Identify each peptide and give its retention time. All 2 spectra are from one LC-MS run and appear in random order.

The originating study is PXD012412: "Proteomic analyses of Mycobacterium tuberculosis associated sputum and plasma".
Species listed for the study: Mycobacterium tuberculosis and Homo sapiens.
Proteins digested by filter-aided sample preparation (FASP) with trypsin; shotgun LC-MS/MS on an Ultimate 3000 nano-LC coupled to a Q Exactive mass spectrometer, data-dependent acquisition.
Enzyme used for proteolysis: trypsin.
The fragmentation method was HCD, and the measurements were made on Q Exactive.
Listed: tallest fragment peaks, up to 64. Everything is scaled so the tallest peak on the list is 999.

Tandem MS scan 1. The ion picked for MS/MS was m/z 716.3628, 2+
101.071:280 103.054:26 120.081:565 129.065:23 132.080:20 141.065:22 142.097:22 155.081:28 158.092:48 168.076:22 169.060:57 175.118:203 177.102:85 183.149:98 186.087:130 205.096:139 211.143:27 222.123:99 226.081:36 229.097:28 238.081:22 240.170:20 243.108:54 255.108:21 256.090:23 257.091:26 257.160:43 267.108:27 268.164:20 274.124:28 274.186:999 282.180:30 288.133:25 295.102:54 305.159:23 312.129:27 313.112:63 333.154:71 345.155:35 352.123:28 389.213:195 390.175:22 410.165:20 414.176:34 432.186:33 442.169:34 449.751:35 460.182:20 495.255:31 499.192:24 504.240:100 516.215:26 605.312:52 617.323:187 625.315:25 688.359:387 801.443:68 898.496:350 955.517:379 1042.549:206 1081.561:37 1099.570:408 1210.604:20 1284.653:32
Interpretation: FGQGSGPIALDDVR
Conf.: very high
Peaks accounted for:
m/z 101.071: Q immonium
m/z 120.081: F immonium
m/z 155.081: internal-GP
m/z 158.092: y1-NH3
m/z 175.118: y1
m/z 177.102: a2
m/z 183.149: internal-PI-CO
m/z 186.087: internal-GQ
m/z 205.096: b2
m/z 211.143: internal-PI
m/z 243.108: internal-GQG
m/z 257.160: y2-NH3
m/z 268.164: internal-GPI
m/z 274.186: y2
m/z 282.180: internal-PIA
m/z 305.159: a3
m/z 333.154: b3
m/z 389.213: y3
m/z 390.175: b4
m/z 449.751: y8 2+
m/z 460.182: b5-NH3
m/z 504.240: y4
m/z 516.215: b6-H2O
m/z 605.312: y12-H2O 2+
m/z 617.323: y5
m/z 625.315: internal-PIALDD
m/z 688.359: y6
m/z 801.443: y7
m/z 898.496: y8
m/z 955.517: y9
m/z 1042.549: y10
m/z 1081.561: y11-H2O
m/z 1099.570: y11
m/z 1210.604: y12-NH3
m/z 1284.653: y13
tR = 41.6 min

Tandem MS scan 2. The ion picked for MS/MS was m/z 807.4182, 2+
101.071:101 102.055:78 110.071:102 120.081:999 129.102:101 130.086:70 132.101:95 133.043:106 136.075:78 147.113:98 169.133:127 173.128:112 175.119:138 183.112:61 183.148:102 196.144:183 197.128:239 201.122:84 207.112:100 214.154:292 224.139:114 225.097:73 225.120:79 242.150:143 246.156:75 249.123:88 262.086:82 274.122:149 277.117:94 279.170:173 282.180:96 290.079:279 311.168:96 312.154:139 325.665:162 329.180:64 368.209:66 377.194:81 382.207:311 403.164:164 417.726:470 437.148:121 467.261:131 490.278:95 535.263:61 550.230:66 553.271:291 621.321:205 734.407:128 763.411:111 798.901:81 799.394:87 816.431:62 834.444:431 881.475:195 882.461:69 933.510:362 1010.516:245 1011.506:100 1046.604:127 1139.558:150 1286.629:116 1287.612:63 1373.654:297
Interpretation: HSITNPLAVLC[Carbamidomethyl]EFI
Conf.: very high
Peaks accounted for:
m/z 102.055: E immonium
m/z 110.071: H immonium
m/z 120.081: F immonium
m/z 132.101: y1
m/z 133.043: C(cam) immonium
m/z 173.128: internal-SI-CO
m/z 183.112: internal-SI-H2O
m/z 201.122: internal-SI
m/z 225.097: b2
m/z 249.123: internal-EF-CO
m/z 262.086: internal-C[Carbamidomethyl]E-CO
m/z 274.122: internal-LC[Carbamidomethyl]
m/z 277.117: internal-EF
m/z 279.170: y2
m/z 282.180: internal-PLA
m/z 290.079: internal-C[Carbamidomethyl]E
m/z 311.168: internal-ITN-H2O
m/z 329.180: internal-ITN
m/z 382.207: b7 2+
m/z 403.164: internal-LC[Carbamidomethyl]E
m/z 417.726: b8 2+
m/z 437.148: internal-C[Carbamidomethyl]EF
m/z 467.261: b9 2+
m/z 535.263: b5-H2O
m/z 550.230: y4-H2O
m/z 553.271: b5
m/z 763.411: b7
m/z 798.901: precursor-NH3 2+
m/z 816.431: b8-H2O
m/z 834.444: b8
m/z 933.510: b9
m/z 1046.604: b10
tR = 124.4 min